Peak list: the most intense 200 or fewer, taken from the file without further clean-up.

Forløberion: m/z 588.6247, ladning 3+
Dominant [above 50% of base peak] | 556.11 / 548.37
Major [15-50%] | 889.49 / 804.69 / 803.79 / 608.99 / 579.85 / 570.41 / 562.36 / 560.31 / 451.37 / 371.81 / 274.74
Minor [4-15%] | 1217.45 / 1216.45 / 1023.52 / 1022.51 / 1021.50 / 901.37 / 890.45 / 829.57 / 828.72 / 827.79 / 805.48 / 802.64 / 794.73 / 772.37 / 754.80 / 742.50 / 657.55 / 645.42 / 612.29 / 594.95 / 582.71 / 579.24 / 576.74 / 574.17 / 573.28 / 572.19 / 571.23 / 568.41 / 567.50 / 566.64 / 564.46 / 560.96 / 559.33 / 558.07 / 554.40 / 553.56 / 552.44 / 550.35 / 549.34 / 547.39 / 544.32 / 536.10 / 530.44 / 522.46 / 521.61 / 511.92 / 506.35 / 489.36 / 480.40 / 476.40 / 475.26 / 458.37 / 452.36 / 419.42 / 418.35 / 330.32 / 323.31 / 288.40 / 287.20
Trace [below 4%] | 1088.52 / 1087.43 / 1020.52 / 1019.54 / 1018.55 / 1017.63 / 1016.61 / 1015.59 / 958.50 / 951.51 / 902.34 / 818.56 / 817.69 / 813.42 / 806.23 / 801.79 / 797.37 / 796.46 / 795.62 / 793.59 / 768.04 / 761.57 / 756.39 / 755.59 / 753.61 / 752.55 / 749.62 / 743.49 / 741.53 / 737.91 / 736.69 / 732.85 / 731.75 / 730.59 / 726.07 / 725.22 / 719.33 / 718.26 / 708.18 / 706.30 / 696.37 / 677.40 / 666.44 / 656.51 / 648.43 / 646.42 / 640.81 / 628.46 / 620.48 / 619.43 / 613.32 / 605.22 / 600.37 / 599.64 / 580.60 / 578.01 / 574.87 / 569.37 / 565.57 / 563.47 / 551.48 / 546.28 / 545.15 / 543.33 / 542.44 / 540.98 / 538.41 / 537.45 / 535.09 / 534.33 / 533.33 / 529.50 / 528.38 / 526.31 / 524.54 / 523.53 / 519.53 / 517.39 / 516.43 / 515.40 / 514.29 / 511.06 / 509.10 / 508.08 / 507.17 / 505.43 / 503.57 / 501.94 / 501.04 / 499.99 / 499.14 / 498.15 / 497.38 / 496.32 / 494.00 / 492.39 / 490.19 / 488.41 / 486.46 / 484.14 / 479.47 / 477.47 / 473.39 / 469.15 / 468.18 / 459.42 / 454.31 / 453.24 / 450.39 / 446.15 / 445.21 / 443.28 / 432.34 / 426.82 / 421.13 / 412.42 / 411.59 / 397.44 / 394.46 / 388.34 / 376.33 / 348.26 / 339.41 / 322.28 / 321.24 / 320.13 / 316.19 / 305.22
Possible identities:
  DHVFLC[Carbamidomethyl]EGEEPK[TMTpro] [0.99]
Modifications: carbamidomethylation on C6 and a TMTpro tag on K12
Formula: C71[13C]7H119N17[15N]2O25S
Monoisotopic mass: 1762.8521 Da
Mass error: +0.1 ppm
Explained intensity: 20%
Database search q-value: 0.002
Organism: Homo sapiens
Measured neutral mass: 1762.852 Da
Fragment annotation:
* 274.74 = y2^2
* 451.37 = y1 or b7^2
* 544.32 = b9^2
* 548.37 = y2
* 549.34 = y2+i
* 576.74 = y7^2
* 608.99 = b10^2
* 612.29 = b5
* 613.32 = b5+i
* 677.40 = y3
* 772.37 = b6
* 901.37 = b7
* 902.34 = b7+i
* 958.50 = b8
* 1087.43 = b9
* 1088.52 = b9+i
* 1216.45 = b10
* 1217.45 = b10+i

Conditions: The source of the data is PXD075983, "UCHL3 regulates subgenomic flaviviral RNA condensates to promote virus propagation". The sample was obtained from Homo sapiens. Biotin-labelled proteins captured on streptavidin magnetic beads, eluted by boiling, digested, TMT labelled, peptides fractionated; LC-MS/MS on Q Exactive Orbitrap. Conditions of this sample: strain: HEK293; material: streptavidin pulldown of cell lysate; extract: biotinylated proteins (BASU proximity labelling, streptavidin enrichment); mixed conditions: ZIKV sfRNA-BoxB or control RNA motif, Zika virus or mock infection. Digested with trypsin. Data were collected with CID fragmentation on Q Exactive HF. Fragment tolerance: 0.5 m/z.